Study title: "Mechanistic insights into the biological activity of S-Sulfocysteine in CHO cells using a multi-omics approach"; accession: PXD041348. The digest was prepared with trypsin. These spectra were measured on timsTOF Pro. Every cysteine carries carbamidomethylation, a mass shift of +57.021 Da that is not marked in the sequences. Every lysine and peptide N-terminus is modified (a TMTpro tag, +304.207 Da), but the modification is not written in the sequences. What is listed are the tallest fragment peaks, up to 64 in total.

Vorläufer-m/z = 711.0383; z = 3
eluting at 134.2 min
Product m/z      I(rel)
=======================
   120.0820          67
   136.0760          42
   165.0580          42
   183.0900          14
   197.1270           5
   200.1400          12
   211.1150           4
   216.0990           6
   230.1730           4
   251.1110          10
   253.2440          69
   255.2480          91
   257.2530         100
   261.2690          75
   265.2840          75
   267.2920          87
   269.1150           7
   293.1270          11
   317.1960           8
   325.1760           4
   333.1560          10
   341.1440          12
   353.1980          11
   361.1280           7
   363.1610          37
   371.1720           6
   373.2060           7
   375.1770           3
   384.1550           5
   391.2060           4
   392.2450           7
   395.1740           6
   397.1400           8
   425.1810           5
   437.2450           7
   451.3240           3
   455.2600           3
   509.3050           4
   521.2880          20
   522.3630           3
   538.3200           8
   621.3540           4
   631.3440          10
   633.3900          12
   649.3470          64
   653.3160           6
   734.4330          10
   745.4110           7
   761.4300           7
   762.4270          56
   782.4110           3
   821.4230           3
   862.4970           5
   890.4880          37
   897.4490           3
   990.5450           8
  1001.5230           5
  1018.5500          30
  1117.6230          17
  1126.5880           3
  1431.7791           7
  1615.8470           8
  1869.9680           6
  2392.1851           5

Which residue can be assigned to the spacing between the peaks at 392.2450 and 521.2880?
Peak-to-peak difference 129.0430; matches glutamate (E), residue mass 129.0426.

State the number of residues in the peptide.
Residues: 16.

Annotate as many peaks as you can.
269.1150 (y2), 392.2450 (b1), 521.2880 (b2), 649.3470 (b3), 762.4270 (b4), 890.4880 (b5), 1018.5500 (b6), 1117.6230 (b7), 1431.7791 (b10), 631.3440 (b3-H2O), 745.4110 (b4-NH3), 1001.5230 (b6-NH3), 621.3540 (a3), 734.4330 (a4), 862.4970 (a5), 333.1560 (internal QGF), 455.2600 (internal QQVV), 120.0820 (immonium F), 136.0760 (immonium Y)

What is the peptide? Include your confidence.
SEQLQQVVQSQGFVSY
Certainty: 99%

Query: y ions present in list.
y2.